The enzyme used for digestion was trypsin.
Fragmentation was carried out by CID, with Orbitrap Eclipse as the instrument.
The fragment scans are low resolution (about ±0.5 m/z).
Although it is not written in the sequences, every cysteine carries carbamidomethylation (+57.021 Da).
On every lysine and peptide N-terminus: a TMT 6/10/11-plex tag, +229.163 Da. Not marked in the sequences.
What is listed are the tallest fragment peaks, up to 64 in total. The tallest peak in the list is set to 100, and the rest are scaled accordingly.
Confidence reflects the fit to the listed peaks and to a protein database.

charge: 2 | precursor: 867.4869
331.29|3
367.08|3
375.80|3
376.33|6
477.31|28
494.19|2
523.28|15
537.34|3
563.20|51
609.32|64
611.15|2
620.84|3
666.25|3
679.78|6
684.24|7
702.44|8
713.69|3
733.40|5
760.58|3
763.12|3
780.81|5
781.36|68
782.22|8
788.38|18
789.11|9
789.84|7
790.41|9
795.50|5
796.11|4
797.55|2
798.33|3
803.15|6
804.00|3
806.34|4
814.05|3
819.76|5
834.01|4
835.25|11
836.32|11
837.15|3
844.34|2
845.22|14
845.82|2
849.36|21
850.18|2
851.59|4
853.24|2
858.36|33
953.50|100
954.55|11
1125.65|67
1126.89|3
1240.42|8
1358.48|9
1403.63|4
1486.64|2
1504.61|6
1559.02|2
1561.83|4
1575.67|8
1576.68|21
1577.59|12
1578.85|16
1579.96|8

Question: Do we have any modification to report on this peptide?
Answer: None to report.

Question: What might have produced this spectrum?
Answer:
1) TYDGDGYKK [confident]

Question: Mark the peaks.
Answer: 331.29 (b1) | 376.33 (y1) | 477.31 (y4^2) | 494.19 (b2) | 563.20 (y6^2) | 609.32 (b3) | 620.84 (y7^2) | 666.25 (b4) | 702.44 (y8^2) | 733.40 (y2) | 781.36 (b5) | 782.22 (b5 M+1) | 858.36 (p-H2O^2) | 953.50 (y4) | 954.55 (y4 M+1) | 1125.65 (y6) | 1358.48 (b8) | 1403.63 (y8)

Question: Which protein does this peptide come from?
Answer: Diphosphoinositol polyphosphate phosphohydrolase 1 (Nudt3, Q9JI46), residues 11 to 19.

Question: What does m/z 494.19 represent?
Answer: It is b2 at m/z 494.19: the first 2 residues (TY), charge 1+.

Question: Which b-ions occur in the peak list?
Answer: b1, b2, b3, b4, b5 and b8.

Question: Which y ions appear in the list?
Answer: y1, y2, y4, y6, y7 and y8.